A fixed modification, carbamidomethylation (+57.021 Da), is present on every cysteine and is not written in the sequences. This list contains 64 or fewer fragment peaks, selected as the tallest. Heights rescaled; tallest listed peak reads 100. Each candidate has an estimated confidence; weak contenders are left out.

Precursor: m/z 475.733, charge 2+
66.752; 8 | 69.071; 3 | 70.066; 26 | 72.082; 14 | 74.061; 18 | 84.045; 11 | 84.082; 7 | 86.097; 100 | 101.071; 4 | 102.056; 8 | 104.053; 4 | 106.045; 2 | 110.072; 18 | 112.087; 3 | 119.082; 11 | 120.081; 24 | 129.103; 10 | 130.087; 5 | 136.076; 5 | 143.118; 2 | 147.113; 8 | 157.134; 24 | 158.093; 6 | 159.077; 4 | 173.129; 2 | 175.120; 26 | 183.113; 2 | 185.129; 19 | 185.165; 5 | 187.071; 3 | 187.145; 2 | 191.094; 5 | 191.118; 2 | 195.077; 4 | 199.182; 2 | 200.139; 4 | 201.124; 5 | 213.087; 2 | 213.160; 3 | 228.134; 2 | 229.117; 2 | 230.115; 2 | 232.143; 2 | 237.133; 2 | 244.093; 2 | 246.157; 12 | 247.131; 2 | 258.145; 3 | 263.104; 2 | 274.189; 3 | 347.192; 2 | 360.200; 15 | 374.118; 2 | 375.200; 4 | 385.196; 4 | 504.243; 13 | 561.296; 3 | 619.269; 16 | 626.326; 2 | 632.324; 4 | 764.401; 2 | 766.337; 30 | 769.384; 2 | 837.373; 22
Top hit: IAFDEEAR
Confidence: firm, 99%
Other contenders: none in contention
Modifications: none | Formula: C41H63N11O15 | Theoretical neutral mass: 949.4505 Da | Matched intensity: 57% | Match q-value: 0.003 | Source protein: Chaperonin GroEL (groL1, A0ABY3Z162) | Protein's organism: Streptomyces rimosus | Observed mass: 949.451 Da | Specificity: one end was not made by the enzyme | Order taken from the database: none
Assigned peaks: y1 175.12; y2 246.16; y3 375.20; y4 504.24; y5 619.27; y6 766.34; y7 837.37; b2 185.13; y1-NH3 158.09; a2 157.13; internal-FD 263.10; internal-DEE 374.12; imm E-H2O 84.05; imm L/I 86.10; imm E 102.06; imm R-NH3 112.09; imm F 120.08

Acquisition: The sample was sourced from Streptomyces rimosus subsp. rimosus. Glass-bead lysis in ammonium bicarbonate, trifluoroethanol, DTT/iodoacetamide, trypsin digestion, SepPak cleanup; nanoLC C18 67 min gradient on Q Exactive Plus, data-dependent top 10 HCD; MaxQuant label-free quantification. Conditions of this sample: material: cells. The digest was prepared with trypsin. Charge deconvolution was applied to those fragments whose charge was readable.